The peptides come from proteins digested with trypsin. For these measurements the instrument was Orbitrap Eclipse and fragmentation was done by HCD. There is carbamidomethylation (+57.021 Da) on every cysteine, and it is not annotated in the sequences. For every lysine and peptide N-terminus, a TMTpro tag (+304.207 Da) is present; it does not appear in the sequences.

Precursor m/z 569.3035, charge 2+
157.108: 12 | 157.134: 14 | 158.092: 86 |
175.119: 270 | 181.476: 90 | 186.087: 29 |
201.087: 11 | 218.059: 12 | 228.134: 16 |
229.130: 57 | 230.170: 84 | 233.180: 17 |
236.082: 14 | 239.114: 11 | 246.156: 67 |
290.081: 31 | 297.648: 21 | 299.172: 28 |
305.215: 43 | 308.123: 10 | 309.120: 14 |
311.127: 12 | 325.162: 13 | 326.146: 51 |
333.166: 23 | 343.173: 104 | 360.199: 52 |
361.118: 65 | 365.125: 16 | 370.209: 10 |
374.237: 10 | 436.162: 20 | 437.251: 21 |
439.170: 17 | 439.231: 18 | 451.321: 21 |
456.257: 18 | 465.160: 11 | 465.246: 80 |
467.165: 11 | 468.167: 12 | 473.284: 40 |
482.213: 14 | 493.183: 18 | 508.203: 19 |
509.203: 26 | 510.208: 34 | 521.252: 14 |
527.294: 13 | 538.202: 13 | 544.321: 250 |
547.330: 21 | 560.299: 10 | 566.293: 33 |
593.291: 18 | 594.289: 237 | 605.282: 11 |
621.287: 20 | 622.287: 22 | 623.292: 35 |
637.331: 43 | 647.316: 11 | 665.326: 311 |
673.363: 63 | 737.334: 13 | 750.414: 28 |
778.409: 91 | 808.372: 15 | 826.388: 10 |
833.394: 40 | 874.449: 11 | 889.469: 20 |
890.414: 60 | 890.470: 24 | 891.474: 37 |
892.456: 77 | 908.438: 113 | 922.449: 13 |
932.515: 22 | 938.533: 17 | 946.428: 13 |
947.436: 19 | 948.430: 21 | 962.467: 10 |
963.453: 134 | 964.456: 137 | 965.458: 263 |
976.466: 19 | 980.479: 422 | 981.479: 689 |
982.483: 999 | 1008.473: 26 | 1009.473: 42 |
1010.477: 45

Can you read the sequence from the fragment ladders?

Precursor m/z 569.3035 at 2+ works out to 1136.592 Da neutral mass.

Take water plus a proton (19.018) as the start and read the y series from the C-terminus:
y1 175.119: +156.101 = R
y2 246.156: +71.037 = A
y3 360.199: +114.043 = N
y4 473.284: +113.085 = L/I
y5 544.321: +71.037 = A
y6 673.363: +129.042 = E
MH+ - last y ion: 464.24 = C(+57.02) with the terminal +304.21

The b series is read from the N-terminus and starts from a proton (1.007):
b1 465.246: +464.239 = C(+57.02) with the terminal +304.21
b2 594.289: +129.043 = E
b3 665.326: +71.037 = A
b4 778.409: +113.083 = L/I
b5 892.456: +114.047 = N
Interval from the last b ion to the full peptide (MH+ less H2O): 227.13 = a gap that could be A + R, or L/I + N, or Q + V

The peptide assignment is CEAINAR, for which the calculated mass is 1136.593 Da. The steps do not tell L from I, so the letters chosen there are not shown by the ladders.

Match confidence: 99%
Peak assignments: y1-H2O (157.108) | y1-NH3 (158.092) | y1 (175.119) | y2-NH3 (229.130) | y2 (246.156) | internal AIN (299.172) | tag ion (305.215) | y3-NH3 (343.173) | y3 (360.199) | internal AINA (370.209) | a1 (437.251) | y4-NH3 (456.257) | b1 (465.246) | y4 (473.284) | y5-NH3 (527.294) | y5 (544.321) | p-H2O^2+ (560.299) | a2 (566.293) | b2 (594.289) | a3 (637.331) | b3-H2O (647.316) | b3 (665.326) | y6 (673.363) | a4 (750.414) | b4 (778.409) | b5-H2O (874.449) | b5 (892.456)